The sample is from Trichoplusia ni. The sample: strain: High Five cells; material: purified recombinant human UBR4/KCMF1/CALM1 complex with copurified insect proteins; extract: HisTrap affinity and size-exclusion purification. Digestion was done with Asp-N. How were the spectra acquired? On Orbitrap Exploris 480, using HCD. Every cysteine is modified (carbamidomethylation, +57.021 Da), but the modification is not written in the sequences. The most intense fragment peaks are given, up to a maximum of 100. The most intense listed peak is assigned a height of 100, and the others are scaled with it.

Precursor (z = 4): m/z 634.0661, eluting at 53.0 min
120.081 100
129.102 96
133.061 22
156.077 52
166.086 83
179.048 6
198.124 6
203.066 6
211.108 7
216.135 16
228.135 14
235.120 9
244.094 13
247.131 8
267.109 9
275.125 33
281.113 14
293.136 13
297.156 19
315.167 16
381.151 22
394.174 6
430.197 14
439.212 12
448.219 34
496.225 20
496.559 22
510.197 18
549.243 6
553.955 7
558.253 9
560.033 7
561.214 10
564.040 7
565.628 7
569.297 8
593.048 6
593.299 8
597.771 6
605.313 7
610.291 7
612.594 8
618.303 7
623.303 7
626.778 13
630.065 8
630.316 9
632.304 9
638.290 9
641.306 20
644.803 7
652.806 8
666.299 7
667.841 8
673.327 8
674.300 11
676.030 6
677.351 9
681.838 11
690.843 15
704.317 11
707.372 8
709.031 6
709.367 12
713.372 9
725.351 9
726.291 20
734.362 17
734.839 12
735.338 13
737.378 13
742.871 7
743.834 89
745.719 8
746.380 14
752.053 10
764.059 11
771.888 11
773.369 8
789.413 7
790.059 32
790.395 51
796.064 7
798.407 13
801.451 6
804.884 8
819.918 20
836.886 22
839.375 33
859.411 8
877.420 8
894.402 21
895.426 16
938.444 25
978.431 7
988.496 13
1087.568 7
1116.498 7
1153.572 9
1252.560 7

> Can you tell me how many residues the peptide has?
The peptide has 22 residues.

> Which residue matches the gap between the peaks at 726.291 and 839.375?
The two peaks differ by 113.084; this matches leucine or isoleucine (L/I), residue mass 113.084.

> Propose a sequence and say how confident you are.
DQHEKKEPSTTVSKVLKSDDDF, 99%

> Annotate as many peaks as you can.
120.081 F immonium | 166.086 y1+ | 244.094 b2+ | 281.113 y2+ | 381.151 b3+ | 439.212 b7-H2O++ | 448.219 b7++ | 510.197 b4+ | 565.628 b15+++ | 605.313 y21++++ | 610.291 a5+ | 618.303 y11-NH3++ | 632.304 b11-H2O++ | 638.290 b5+ | 641.306 b11++ | 677.351 y12++ | 681.838 b12-H2O++ | 690.843 b12++ | 713.372 b19+++ | 725.351 b13-H2O++ | 726.291 y6+ | 734.362 b13++ | 764.059 y20+++ | 790.059 b21+++ | 790.395 b21+++ isotope | 798.407 b14++ | 819.918 y15++ | 839.375 y7+ | 877.420 b7-H2O+ | 895.426 b7+ | 938.444 y8+ | 1153.572 y10+